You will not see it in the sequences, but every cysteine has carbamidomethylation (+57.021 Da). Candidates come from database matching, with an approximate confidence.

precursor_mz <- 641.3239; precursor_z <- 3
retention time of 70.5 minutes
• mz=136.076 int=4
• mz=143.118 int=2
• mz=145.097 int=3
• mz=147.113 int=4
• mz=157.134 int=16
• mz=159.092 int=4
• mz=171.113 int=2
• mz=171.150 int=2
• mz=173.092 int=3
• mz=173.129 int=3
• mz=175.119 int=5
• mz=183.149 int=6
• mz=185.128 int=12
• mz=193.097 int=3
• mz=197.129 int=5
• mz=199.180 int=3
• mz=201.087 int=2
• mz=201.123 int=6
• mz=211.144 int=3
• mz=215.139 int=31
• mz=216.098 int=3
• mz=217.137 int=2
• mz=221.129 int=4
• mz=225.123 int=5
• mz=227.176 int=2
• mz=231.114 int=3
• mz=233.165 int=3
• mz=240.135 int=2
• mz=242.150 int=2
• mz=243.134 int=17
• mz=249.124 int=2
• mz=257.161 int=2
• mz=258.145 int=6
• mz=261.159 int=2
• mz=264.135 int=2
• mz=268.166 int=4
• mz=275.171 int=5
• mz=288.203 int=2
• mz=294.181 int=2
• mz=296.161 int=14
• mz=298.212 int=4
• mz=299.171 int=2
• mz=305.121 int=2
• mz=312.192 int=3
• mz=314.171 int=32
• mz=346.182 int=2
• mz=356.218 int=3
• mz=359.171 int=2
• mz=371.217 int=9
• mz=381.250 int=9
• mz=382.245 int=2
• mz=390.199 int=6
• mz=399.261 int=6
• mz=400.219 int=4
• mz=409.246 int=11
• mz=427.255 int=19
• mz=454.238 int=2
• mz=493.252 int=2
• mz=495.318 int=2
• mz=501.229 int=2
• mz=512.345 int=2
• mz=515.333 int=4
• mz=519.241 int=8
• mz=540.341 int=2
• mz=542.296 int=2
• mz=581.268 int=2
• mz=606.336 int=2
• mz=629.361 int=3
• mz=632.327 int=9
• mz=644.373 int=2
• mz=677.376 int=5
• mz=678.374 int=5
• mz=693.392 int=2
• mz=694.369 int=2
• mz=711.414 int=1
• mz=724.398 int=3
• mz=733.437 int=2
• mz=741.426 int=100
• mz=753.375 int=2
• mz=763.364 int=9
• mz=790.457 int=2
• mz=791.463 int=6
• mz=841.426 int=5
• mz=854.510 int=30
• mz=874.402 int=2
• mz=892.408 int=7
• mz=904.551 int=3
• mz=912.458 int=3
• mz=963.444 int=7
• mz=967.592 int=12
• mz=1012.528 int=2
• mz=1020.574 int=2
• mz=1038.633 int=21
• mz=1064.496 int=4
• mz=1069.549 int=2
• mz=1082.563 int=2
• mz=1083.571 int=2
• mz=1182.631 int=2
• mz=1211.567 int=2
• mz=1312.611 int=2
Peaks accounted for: 157.134 -> a2; 185.128 -> b2; 632.327 -> y5; 763.364 -> y6; 519.241 -> y4; 892.408 -> y7; 963.444 -> y8; 258.145 -> y2-NH3; 390.199 -> y3; 275.171 -> y2; 400.219 -> b4; 147.113 -> y1; 1064.496 -> y9; 257.161 -> y2-H2O; 1312.611 -> y11; 874.402 -> y7-H2O; 299.171 -> b3; 693.392 -> b7-H2O; 501.229 -> y4-H2O; 1211.567 -> y10
Potential peptides:
- ALNTPITFTAEMLEDQK [99%]
Mods: none
Chemical formula: C84H136N20O29S
Mass error: -0.2 ppm
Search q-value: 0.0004
Taxon: Psylliodes chrysocephalus
Precursor neutral mass: 1920.950 Da
Stretches of unproven order: A1-L2, P5-I6

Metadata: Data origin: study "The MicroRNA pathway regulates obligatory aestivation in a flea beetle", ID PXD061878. organism=Psylliodes chrysocephalus. Sample details: material: whole body, adult females (pool of 4). Proteins were proteolysed with trypsin. MS instrument: Q Exactive | fragmentation: HCD.